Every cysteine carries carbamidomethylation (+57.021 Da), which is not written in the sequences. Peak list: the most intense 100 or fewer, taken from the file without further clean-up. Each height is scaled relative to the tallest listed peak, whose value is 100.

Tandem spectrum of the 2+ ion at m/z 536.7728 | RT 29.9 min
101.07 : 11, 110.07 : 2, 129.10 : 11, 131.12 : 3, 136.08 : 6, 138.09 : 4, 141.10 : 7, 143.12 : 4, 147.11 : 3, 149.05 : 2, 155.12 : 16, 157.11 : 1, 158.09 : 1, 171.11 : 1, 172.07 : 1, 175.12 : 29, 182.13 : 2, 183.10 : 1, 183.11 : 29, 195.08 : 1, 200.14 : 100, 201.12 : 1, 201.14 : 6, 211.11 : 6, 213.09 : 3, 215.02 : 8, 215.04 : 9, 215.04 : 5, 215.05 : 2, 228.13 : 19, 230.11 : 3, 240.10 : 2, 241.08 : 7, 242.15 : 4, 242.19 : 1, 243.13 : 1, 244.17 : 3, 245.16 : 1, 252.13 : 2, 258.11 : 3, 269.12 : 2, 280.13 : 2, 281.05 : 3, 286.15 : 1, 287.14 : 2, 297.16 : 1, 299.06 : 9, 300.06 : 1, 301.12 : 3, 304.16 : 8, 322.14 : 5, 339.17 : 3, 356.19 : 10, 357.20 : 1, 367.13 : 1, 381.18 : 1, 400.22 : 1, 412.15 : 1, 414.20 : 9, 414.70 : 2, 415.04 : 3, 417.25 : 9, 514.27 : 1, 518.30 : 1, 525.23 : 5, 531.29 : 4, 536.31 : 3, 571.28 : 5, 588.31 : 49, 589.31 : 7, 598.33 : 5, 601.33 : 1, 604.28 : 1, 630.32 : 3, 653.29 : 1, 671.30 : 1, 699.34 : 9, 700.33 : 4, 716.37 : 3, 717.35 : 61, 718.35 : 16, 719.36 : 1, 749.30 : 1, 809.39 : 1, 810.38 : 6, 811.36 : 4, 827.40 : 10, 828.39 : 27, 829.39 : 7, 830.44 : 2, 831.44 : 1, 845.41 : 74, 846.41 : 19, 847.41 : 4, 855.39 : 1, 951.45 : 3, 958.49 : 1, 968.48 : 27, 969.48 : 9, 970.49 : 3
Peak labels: 175.12 (y1 +R) | 304.16 (y2 +E) | 417.25 (y3 +L) | 531.29 (y4 +N) | 588.31 (y5 +G) | 717.35 (y6 +E) | 845.41 (y7 +Q) | 958.49 (y8 +L) | 228.13 (b2 +NL) | 356.19 (b3 +Q) | 157.11 (y1-H2O) | 158.09 (y1-NH3) | 286.15 (y2-H2O) | 287.14 (y2-NH3) | 400.22 (y3-NH3) | 514.27 (y4-NH3) | 571.28 (y5-NH3) | 699.34 (y6-H2O) | 700.33 (y6-NH3) | 827.40 (y7-H2O) | 828.39 (y7-NH3) | 414.20 (y7-H2O^2) | 211.11 (b2-NH3) | 339.17 (b3-NH3) | 525.23 (b5-NH3) | 200.14 (a2) | 172.07 (internal GN) | 230.11 (internal QE-CO) | 240.10 (internal QE-H2O) | 242.15 (internal LQ) | 243.13 (internal LE) | 258.11 (internal QE) | 301.12 (internal EGN) | 101.07 (imm. Q) | 201.14 (a2 M+1) | 357.20 (b3 M+1) | 414.70 (y7-H2O^2 M+1) | 589.31 (y5 M+1) | 718.35 (y6 M+1) | 719.36 (y6 M+2) | 829.39 (y7-NH3 M+1) | 846.41 (y7 M+1) | 847.41 (y7 M+2)
Top candidate: NLQEGNLER
Assignment confidence: 0.99
Lower-ranked matches: none close
Modified residues: none
Formula: C43H73N15O17
Calculated mass: 1071.5309 Da
Bond coverage: 8 of 8
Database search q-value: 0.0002
Protein match: Transmembrane emp24 domain-containing protein 1 (TMED1, Q13445)
Taxon: Homo sapiens
Measured neutral mass: 1071.531 Da
Residues whose order the peaks leave open: none

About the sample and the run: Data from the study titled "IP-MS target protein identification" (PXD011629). The sample: material: SDS-PAGE gel band of immunoprecipitate; treatment: immunoprecipitation with monoclonal antibody; extract: antibody pull-down, in-gel digest. Digested with trypsin. The method of fragmentation was HCD.